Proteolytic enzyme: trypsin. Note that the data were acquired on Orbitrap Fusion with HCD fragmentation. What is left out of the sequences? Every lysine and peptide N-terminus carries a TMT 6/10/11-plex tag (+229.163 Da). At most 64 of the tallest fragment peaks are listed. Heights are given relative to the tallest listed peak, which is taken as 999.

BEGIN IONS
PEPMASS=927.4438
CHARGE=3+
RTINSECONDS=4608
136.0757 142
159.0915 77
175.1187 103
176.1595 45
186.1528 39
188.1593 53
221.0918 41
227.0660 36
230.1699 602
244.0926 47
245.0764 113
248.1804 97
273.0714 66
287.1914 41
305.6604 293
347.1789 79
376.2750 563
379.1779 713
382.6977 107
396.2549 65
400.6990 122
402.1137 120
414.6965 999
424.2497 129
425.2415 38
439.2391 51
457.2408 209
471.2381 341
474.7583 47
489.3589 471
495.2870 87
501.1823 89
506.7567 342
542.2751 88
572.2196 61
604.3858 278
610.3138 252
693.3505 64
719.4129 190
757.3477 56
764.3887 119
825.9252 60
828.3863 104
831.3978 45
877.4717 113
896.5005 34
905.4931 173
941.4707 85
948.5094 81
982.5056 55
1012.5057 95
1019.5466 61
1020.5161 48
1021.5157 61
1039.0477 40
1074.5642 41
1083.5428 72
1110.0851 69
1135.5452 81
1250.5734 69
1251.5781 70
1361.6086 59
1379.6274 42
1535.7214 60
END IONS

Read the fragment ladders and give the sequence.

The precursor at m/z 927.4438 with charge 3+ has a neutral mass of 2779.310 Da.

From a start of water plus a proton (19.018), the y ions read from the C-terminal end:
y1 376.2750: +357.2572 = K(+229.16)
y2 489.3589: +113.0839 = L/I
y3 604.3858: +115.0269 = D
y4 719.4129: +115.0271 = D
y5 905.4931: +186.0802 = W
y6 1020.5161: +115.0230 = D
y7 1135.5452: +115.0291 = D
y8 1250.5734: +115.0282 = D
Gap from the last y ion to MH+: 1529.74 = unidentified residues

From the N-terminus, the b series, with one proton (1.007) as its origin:
b1 287.1914: +286.1841 = G with the terminal +229.16
b2 424.2497: +137.0583 = H
b3 495.2870: +71.0373 = A
b4 610.3138: +115.0268 = D
b5 757.3477: +147.0339 = M(+15.99)
b6 828.3863: +71.0386 = A
b7 941.4707: +113.0844 = L/I
b8 1012.5057: +71.0350 = A
b9 1083.5428: +71.0371 = A

The complement of y 1250.5734 lies 447.21 from b 1083.5428: unidentified residues

So far the sequence reads GHADM[Oxidation]ALAA[447.21]DDDWDDLK, with masses in place of the unread parts. L is written for L/I.

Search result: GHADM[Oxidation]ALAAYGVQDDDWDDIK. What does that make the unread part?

YGVQ accounts for the 447.21 gap (calc. 447.212).
Total: 2779.317 Da calculated, 2779.310 Da from the precursor.

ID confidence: high
What each peak is:
376.2750  y1
489.3589  y2
604.3858  y3
719.4129  y4
905.4931  y5
1020.5161  y6
1135.5452  y7
1250.5734  y8
287.1914  b1
424.2497  b2
495.2870  b3
610.3138  b4
305.6604  b4^2
757.3477  b5
379.1779  b5^2
828.3863  b6
414.6965  b6^2
941.4707  b7
471.2381  b7^2
1012.5057  b8
506.7567  b8^2
1083.5428  b9
542.2751  b9^2
1361.6086  y9-NH3
693.3505  b5-CH4SO
764.3887  b6-CH4SO
877.4717  b7-CH4SO
948.5094  b8-CH4SO
1019.5466  b9-CH4SO
396.2549  a2
221.0918  internal YG
244.0926  internal QD
136.0757  Y immonium
159.0915  W immonium
230.1699  intact tag
1021.5157  y6 M+1
1251.5781  y8 M+1